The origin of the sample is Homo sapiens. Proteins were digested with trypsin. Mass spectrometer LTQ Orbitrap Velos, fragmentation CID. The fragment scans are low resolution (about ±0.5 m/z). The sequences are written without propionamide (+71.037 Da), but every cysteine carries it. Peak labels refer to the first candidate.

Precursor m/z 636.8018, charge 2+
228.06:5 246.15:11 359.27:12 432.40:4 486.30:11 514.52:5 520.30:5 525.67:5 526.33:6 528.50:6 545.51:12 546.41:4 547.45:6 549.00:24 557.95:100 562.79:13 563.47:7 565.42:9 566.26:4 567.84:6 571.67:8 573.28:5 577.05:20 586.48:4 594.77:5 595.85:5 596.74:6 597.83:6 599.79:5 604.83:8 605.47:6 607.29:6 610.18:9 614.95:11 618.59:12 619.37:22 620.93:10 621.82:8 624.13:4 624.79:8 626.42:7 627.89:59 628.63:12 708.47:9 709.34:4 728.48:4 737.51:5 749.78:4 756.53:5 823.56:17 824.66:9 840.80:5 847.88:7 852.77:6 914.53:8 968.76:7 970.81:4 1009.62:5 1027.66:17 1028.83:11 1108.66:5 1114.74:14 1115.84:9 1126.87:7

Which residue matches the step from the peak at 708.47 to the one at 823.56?
The spacing of 115.09 matches aspartate (D), whose residue mass is 115.03.

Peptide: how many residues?
The peptide has 11 residues.

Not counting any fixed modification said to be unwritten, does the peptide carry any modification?
The answer is yes: oxidation on M5.

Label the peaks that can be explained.
y3 +IVK = 359.27, y4 +W = 545.51, y5 +Y = 708.47, y6 +D = 823.56, y9 +SGM[Oxidation] = 1114.74, y9++ = 557.95, b3 +SAS = 246.15, b6 +GM[Oxidation]D = 565.42, b7 +Y = 728.48, b8 +W = 914.53, y4-NH3 = 528.50, y9-H2O++ = 549.00, b5-H2O = 432.40, b6-H2O = 547.45, b10-H2O = 1108.66, y8 or b9 = 1027.66, precursor-H2O++ = 627.89, y4 M+1 = 546.41, b6 M+1 = 566.26, y5 M+1 = 709.34, y6 M+1 = 824.66, y9 M+1 = 1115.84

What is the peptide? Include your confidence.
SASGM[Oxidation]DYWIVK (almost certain, 99%)

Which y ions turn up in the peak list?
y3, y4, y5, y6 and y9.

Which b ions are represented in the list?
b3, b6, b7 and b8.

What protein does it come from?
Dipeptidyl peptidase 1 (CTSC, P53634), residues 416 to 426.